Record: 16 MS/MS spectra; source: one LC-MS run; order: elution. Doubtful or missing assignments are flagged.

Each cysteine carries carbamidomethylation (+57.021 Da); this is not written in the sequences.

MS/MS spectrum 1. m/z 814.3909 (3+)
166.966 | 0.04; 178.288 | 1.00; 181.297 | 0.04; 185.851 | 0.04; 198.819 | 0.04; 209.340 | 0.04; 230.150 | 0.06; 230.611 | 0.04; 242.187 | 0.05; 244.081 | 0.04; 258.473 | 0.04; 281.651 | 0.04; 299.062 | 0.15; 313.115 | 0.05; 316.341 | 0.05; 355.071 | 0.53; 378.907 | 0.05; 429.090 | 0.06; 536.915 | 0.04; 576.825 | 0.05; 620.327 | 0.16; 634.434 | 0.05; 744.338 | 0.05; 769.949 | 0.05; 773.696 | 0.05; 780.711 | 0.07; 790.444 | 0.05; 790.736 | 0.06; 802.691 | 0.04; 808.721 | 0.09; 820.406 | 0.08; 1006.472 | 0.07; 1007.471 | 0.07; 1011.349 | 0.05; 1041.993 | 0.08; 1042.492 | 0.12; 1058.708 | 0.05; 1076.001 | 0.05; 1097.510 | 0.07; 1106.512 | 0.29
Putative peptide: TKEANEEIDGDERPE[Methyl]TSHLTR
Assignment confidence: 25%
Next best: TKEANEEIDGDE[Methyl]RPETSHLTR 5%; anything else 70%
Fragment annotation, taking the likeliest candidate: b2 (230.150), y10^2+ (620.327), b13^2+ (744.338), y20^3+ (780.711), parent-NH3^3+ (808.721), y14^2+ (820.406), y17^2+ (1006.472), y18^2+ (1041.993), y18^2+ 13C (1042.492), y19-H2O^2+ (1097.510), y19^2+ (1106.512)

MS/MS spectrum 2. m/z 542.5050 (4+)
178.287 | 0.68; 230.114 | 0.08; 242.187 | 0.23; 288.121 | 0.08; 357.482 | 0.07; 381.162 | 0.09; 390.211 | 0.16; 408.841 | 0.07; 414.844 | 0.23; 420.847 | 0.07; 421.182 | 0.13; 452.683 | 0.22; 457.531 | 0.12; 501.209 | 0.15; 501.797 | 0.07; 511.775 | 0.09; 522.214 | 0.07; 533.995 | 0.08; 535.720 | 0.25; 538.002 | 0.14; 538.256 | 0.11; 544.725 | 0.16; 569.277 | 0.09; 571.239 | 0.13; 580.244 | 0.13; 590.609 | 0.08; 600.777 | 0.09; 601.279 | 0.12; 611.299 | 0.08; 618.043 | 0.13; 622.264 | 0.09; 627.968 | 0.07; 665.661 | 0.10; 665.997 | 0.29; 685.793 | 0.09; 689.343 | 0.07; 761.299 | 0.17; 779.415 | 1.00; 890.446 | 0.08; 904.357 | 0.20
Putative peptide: HGHNEADE[Methyl]PSATQPLMYQK
Assignment confidence: 85%
Next best: anything else 15%
Molecular formula: C92H139N27O32S
Calculated mass: 2165.9800 Da
Matched intensity: 52%
Fragment annotation: TQ internal (230.114), b5^2+ (288.121), y6^2+ (390.211), b12^3+ (420.847), b8^2+ (452.683), b9^2+ (501.209), b10-H2O^2+ (535.720), parent-H2O^4+ (538.002), parent-H2O^4+ 13C (538.256), b10^2+ (544.725), y4 (569.277), b11-H2O^2+ (571.239), b11^2+ (580.244), b13-H2O^2+ (685.793), b7 (761.299), y6 (779.415), y7-NH3 (890.446), b8 (904.357)

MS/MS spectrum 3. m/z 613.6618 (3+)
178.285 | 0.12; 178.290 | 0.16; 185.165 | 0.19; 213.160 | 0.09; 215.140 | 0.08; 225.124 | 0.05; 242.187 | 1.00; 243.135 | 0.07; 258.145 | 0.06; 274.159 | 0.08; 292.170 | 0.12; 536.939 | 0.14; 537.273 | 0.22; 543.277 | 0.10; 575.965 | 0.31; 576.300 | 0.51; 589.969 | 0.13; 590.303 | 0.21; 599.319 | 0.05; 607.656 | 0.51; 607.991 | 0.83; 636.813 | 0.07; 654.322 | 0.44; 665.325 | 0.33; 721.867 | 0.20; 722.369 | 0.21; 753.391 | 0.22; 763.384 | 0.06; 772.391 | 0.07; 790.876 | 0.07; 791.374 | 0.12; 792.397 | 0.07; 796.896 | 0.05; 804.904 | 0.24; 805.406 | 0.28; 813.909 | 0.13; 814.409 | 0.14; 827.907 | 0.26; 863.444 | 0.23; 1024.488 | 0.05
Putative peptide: IVT[Dehydrated]TLGPATDRDNNLEK
Assignment confidence: 20%
Next best: IVTT[Dehydrated]LGPATDRDNNLEK 20%; anything else 60%
Fragment annotation, taking the likeliest candidate: a2 (185.165), b2 (213.160), TL internal (215.140), LE-H2O internal (225.124), LE internal (243.135), y2-H2O (258.145), y16^3+ (575.965), y16^3+ 13C (576.300), y5-H2O (599.319), parent-H2O^3+ (607.656), parent-H2O^3+ 13C (607.991), y11^2+ (636.813), y12^2+ (665.325), y13^2+ (721.867), y13^2+ 13C (722.369), y14-H2O^2+ (763.384), y14^2+ (772.391), y15-H2O^2+ (804.904), y15-H2O^2+ 13C (805.406), y15^2+ (813.909), y15^2+ 13C (814.409), y16^2+ (863.444)

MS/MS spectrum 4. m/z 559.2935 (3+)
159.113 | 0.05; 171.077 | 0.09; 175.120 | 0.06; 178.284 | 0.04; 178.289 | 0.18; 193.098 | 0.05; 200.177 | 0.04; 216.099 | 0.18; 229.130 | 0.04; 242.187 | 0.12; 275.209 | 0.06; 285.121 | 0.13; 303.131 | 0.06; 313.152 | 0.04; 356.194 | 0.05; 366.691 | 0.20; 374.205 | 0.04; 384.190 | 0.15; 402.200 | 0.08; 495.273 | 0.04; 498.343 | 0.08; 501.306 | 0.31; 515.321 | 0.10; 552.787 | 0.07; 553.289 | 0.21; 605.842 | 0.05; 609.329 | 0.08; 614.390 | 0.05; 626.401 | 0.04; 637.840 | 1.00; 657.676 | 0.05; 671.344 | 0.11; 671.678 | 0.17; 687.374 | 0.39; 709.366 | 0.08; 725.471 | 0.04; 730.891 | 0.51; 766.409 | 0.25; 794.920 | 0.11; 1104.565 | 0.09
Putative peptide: no confident match

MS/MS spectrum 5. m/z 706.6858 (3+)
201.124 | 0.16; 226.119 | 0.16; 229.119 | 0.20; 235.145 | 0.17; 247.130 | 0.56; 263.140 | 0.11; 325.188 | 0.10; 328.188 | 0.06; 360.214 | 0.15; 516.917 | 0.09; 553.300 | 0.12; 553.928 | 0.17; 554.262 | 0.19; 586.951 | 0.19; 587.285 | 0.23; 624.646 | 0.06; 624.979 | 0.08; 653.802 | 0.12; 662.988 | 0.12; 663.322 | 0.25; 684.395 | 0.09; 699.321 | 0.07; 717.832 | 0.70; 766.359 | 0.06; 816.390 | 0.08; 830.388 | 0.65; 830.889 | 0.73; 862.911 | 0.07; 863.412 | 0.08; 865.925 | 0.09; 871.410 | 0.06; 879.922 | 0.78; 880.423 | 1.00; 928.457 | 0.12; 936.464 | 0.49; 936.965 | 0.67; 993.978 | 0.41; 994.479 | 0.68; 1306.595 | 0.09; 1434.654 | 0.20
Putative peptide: VYAGNE[Methyl]HNHAAQQPQVLDI
Assignment confidence: 80%
Next best: anything else 20%
Fragment annotation: QP internal (226.119), y2-H2O (229.119), a2 (235.145), y2 (247.130), b2 (263.140), PQV internal (325.188), VLD internal (328.188), y3 (360.214), PQVLD internal (553.300), b12^2+ (653.802), y6 (684.395), b13^2+ (717.832), b14^2+ (766.359), b15^2+ (830.388), b15^2+ 13C (830.889), b16-NH3^2+ (871.410), b16^2+ (879.922), b16^2+ 13C (880.423), y17^2+ (928.457), b17^2+ (936.464), b17^2+ 13C (936.965), b18^2+ (993.978), b18^2+ 13C (994.479), b12 (1306.595), b13 (1434.654)

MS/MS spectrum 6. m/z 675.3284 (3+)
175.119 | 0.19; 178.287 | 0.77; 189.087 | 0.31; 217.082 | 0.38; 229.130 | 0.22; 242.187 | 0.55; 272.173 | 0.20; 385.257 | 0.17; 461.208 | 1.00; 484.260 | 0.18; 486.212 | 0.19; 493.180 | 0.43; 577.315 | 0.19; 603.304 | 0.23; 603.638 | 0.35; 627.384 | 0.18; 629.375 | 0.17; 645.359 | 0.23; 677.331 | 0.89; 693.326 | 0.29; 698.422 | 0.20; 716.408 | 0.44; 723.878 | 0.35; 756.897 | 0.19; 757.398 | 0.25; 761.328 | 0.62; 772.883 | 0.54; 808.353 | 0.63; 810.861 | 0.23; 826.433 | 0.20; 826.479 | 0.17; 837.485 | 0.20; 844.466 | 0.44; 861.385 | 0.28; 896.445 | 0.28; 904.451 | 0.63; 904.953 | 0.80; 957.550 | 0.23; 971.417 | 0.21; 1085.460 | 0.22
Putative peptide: SEPIKGDVLNYDEVM[Oxidation]E[Methyl]R
Assignment confidence: 20%
Next best: SEPIKGDVLNYDE[Methyl]VM[Oxidation]ER 20%; anything else 60%
Fragment annotation, taking the likeliest candidate: y1 (175.119), a2 (189.087), b2 (217.082), y7^2+ (486.212), y15^3+ (603.304), y15^3+ 13C (603.638), y5 (693.326), y6 (808.353), b8 (826.433), y15^2+ (904.451), y15^2+ 13C (904.953), y7 (971.417), y8 (1085.460)

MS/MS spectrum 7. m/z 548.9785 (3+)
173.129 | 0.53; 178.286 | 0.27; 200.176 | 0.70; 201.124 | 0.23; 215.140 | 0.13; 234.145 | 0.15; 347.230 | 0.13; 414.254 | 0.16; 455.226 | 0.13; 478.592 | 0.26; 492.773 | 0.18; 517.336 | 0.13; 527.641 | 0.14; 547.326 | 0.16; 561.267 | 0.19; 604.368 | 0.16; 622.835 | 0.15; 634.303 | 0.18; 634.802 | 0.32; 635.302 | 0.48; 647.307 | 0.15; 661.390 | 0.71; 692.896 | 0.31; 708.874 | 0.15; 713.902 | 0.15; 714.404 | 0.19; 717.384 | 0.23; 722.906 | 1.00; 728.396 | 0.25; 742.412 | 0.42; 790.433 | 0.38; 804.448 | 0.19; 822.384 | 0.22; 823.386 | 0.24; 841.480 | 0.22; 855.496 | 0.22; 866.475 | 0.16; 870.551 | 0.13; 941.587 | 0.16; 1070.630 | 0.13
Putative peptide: SLLRE[Methyl]EIEGSGILSK
Assignment confidence: 35%
Next best: SLLREE[Methyl]IEGSGILSK 35%; SLLR[Methyl]EEIEGSGILSK 15%; anything else 15%
Fragment annotation, taking the likeliest candidate: a2 (173.129), b2 (201.124), y2 (234.145), y3 (347.230), b8^2+ (492.773), y5 (517.336), y6 (604.368), y7 (661.390), y13-H2O^2+ (713.902), y13-H2O^2+ 13C (714.404), y13^2+ (722.906), b6 (742.412), y8 (790.433), b7 (855.496)

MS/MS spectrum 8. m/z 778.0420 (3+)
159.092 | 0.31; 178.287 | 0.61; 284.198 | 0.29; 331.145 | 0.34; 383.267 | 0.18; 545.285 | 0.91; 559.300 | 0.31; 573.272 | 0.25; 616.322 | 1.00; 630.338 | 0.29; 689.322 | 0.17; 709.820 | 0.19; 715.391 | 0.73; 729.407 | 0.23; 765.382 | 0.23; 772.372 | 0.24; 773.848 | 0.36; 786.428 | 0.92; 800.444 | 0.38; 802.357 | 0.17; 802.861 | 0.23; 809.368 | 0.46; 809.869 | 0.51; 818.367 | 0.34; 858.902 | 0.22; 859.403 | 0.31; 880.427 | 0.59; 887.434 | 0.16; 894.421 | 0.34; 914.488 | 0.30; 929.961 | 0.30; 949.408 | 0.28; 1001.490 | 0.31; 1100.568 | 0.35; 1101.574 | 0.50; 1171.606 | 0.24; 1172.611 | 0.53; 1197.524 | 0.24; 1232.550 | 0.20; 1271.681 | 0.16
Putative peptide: LGCE[Methyl]VTEGKDEWQAVAPSWR
Assignment confidence: 90%
Molecular formula: C102H154N28O33S
Calculated mass: 2331.0954 Da
Matched intensity: 64%
Fragment annotation: imm. W (159.092), b3 (331.145), y4 (545.285), b5 (573.272), y5 (616.322), b12^2+ (709.820), y6 (715.391), y13^2+ (765.382), parent-NH3^3+ (772.372), b13^2+ (773.848), y7 (786.428), b14^2+ (809.368), b14^2+ 13C (809.869), b15^2+ (858.902), b15^2+ 13C (859.403), y15^2+ (880.427), b16^2+ (894.421), y8 (914.488), y16^2+ (929.961), y17^2+ (1001.490), y9 (1100.568), b11 (1232.550)

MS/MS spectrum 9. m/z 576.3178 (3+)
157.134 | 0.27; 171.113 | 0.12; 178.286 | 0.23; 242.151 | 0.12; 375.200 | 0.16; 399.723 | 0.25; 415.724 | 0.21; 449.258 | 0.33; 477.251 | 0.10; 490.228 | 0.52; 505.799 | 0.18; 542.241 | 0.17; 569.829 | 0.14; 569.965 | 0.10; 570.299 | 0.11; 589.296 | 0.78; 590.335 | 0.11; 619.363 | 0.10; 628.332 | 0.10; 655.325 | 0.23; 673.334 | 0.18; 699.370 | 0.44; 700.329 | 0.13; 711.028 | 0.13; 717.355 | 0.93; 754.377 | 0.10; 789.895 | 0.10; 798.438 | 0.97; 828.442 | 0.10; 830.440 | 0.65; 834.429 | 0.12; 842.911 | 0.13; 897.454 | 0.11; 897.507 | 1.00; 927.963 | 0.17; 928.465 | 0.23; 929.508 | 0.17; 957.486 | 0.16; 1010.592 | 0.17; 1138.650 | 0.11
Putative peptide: KGDE[Methyl]IAAVVLQVDAER
Assignment confidence: 55%
Next best: KGD[Methyl]EIAAVVLQVDAER 25%; K[Methyl]GDEIAAVVLQVDAER 10%
Fragment annotation, taking the likeliest candidate: AV internal (171.113), LQ internal (242.151), y3 (375.200), b8^2+ (399.723), y7^2+ (415.724), b9^2+ (449.258), y4 (490.228), b10^2+ (505.799), b11^2+ (569.829), y5 (589.296), b12^2+ (619.363), b6 (628.332), b7 (699.370), y6-NH3 (700.329), y6 (717.355), b8 (798.438), y7 (830.440), b9 (897.507), y8 (929.508), b10 (1010.592), b11 (1138.650)

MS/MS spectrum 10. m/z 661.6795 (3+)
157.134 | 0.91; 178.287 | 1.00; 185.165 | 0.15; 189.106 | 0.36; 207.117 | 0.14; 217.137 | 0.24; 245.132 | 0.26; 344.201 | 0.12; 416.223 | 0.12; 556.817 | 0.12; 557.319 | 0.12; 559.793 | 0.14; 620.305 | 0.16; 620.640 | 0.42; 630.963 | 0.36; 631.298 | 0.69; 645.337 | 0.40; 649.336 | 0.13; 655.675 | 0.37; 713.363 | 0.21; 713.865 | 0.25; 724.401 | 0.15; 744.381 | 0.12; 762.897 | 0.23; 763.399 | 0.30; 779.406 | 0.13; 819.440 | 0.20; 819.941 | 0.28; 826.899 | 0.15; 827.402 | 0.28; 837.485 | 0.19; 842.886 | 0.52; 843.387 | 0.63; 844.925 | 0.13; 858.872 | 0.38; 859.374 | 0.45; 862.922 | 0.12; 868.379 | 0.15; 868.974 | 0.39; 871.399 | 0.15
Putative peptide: no confident match

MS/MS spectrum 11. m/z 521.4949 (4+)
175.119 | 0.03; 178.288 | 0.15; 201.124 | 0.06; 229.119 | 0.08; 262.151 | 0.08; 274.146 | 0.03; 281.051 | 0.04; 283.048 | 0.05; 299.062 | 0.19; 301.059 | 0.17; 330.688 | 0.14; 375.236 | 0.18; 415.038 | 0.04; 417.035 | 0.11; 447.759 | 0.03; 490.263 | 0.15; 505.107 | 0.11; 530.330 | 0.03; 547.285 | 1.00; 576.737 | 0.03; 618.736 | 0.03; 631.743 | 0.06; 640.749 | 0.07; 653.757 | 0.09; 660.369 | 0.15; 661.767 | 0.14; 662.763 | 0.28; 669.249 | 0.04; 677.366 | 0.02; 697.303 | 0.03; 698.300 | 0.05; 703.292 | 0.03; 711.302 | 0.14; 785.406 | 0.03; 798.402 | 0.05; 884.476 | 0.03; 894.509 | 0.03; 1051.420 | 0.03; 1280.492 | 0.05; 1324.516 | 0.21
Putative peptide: VEVETPEENTGDVIGDLSR plus an aluminium ion in place of three protons (+23.958 Da), site not determined
Assignment confidence: 90%
Fragment annotation: y1 (175.119), a2 (201.124), b2 (229.119), y2 (262.151), y5^2+ (274.146), y6^2+ (330.688), y3 (375.236), y4 (490.263), y5 (547.285), y6 (660.369), b9 (1051.420), b12 (1324.516)

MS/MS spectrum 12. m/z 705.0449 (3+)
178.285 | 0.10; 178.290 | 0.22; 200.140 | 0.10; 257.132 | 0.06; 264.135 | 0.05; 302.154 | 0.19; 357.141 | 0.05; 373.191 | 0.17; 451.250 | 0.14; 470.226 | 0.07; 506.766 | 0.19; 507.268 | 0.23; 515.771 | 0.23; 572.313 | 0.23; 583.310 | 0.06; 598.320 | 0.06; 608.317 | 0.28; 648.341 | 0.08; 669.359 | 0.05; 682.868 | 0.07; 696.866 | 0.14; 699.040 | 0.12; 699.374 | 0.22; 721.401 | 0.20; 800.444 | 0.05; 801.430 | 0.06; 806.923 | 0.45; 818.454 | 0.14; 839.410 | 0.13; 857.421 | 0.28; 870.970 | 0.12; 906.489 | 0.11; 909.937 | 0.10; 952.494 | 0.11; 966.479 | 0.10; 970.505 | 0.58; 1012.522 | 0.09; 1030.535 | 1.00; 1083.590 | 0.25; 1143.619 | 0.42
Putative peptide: GLMAKPDGSIIET[Dehydrated]PITANFR
Assignment confidence: 75%
Next best: GLMAKPDGSIIE[Dehydrated]TPITANFR 15%
Fragment annotation, taking the likeliest candidate: AK internal (200.140), b3 (302.154), PDGS internal (357.141), b4 (373.191), y8^2+ (451.250), PDGSI internal (470.226), y9-H2O^2+ (506.766), y4 (507.268), y9^2+ (515.771), y10^2+ (572.313), PDGSII internal (583.310), y5 (608.317), b13^2+ (648.341), b14^2+ (696.866), parent-H2O^3+ (699.040), parent-NH3^3+ (699.374), y6 (721.401), y7-H2O (800.444), y7-NH3 (801.430), y15^2+ (806.923), y7 (818.454), b9-H2O (839.410), b9 (857.421), y16^2+ (870.970), y17^2+ (906.489), b10-H2O (952.494), b10 (970.505), y9-H2O (1012.522), y9 (1030.535), b11 (1083.590), y10 (1143.619)

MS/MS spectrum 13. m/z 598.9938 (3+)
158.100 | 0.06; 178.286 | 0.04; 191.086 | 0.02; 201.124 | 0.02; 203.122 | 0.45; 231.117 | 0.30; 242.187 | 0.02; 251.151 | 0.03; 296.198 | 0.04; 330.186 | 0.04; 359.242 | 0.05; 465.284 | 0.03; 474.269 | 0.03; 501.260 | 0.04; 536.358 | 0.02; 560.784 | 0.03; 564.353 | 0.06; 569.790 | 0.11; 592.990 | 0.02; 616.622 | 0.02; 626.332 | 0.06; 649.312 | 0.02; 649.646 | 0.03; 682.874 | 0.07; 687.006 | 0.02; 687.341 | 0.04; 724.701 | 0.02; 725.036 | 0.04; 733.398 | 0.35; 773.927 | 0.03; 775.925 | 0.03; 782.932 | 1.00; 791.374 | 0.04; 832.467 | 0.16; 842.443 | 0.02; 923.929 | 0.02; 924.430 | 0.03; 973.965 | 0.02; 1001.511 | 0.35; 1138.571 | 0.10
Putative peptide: MVVTLIHPIAMDDGLR[Methyl]
Assignment confidence: 75%
Next best: MVVTLIHPIAMDD[Methyl]GLR 15%; anything else 10%
Fragment annotation, taking the likeliest candidate: VT internal (201.124), a2 (203.122), b2 (231.117), IH internal (251.151), b3 (330.186), y3 (359.242), TLIH internal (465.284), y4 (474.269), y9^2+ (501.260), y10-H2O^2+ (560.784), y10^2+ (569.790), parent-H2O^3+ (592.990), y11^2+ (626.332), y12^2+ (682.874), y13^2+ (733.398), y14-H2O^2+ (773.927), y14^2+ (782.932), y7 (791.374), y15^2+ (832.467), y9 (1001.511), y10 (1138.571)

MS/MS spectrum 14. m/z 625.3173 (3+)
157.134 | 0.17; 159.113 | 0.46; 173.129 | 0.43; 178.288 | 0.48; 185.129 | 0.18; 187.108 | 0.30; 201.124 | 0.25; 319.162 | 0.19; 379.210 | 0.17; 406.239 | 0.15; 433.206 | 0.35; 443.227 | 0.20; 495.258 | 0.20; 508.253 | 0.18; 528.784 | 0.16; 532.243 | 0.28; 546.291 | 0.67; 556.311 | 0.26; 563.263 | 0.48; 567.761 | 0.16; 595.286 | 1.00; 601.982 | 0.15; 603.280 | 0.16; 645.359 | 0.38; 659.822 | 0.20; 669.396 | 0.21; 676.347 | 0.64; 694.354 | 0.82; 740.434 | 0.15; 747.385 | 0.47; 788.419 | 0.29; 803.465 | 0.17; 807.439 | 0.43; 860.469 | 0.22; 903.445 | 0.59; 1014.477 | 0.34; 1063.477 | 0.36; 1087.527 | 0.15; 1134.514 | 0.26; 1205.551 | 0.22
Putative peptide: ALTEANGDIELAIE[Methyl]NMR
Assignment confidence: 35%
Next best: anything else 65%
Fragment annotation: a2 (157.134), b2 (185.129), y8^2+ (495.258), y4 (563.263), y5 (676.347), y6 (747.385), y7 (860.469), b10 (1014.477)

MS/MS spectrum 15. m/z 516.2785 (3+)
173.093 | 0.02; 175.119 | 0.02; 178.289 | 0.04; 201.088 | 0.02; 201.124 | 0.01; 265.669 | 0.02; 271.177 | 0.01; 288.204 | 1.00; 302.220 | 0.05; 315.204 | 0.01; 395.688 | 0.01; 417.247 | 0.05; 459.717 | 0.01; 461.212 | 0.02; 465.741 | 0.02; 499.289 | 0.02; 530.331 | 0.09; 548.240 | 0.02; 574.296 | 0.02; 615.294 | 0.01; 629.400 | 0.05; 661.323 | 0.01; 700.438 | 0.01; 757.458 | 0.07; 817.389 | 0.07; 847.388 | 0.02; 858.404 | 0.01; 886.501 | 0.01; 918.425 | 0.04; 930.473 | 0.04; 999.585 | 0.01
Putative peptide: no peptide assigned

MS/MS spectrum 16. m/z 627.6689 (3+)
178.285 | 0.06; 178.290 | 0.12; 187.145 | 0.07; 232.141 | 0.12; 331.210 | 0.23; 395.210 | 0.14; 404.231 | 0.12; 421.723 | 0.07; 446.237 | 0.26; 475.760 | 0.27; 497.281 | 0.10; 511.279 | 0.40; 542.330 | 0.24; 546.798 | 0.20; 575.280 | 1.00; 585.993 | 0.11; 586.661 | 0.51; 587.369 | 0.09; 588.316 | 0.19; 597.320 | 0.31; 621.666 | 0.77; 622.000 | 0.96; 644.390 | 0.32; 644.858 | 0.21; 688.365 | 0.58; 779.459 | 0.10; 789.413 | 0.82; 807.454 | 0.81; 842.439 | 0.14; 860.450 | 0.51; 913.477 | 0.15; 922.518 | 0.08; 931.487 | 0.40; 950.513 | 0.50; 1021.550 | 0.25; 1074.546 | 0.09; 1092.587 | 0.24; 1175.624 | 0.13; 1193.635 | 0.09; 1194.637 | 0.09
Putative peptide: RFGLLGYE[Methyl]AATLEDVGR
Assignment confidence: 90%
Molecular formula: C84H133N23O26
Calculated mass: 1879.9792 Da
Matched intensity: 90%
Fragment annotation: y2 (232.141), y3 (331.210), y7^2+ (395.210), b7^2+ (404.231), y8-H2O^2+ (421.723), y4 (446.237), b8^2+ (475.760), b9^2+ (511.279), b10^2+ (546.798), y5 (575.280), b5 (587.369), b11-H2O^2+ (588.316), b11^2+ (597.320), parent-H2O^3+ (621.666), parent-H2O^3+ 13C (622.000), b6 (644.390), b12-H2O^2+ (644.858), y6 (688.365), a7 (779.459), y7 (789.413), b7 (807.454), y8-H2O (842.439), y8 (860.450), y9-H2O (913.477), a8 (922.518), y9 (931.487), b8 (950.513), b9 (1021.550), y10 (1074.546), b10 (1092.587), b11-H2O (1175.624), b11 (1193.635), b11 13C (1194.637)

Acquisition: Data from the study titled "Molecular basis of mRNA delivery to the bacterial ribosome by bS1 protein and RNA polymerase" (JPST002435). Sample species: Escherichia coli. The sample: fraction: peptide SEC fraction 9. The enzyme used for digestion was trypsin. Precursors were fragmented using HCD; instrument: Orbitrap Fusion Lumos.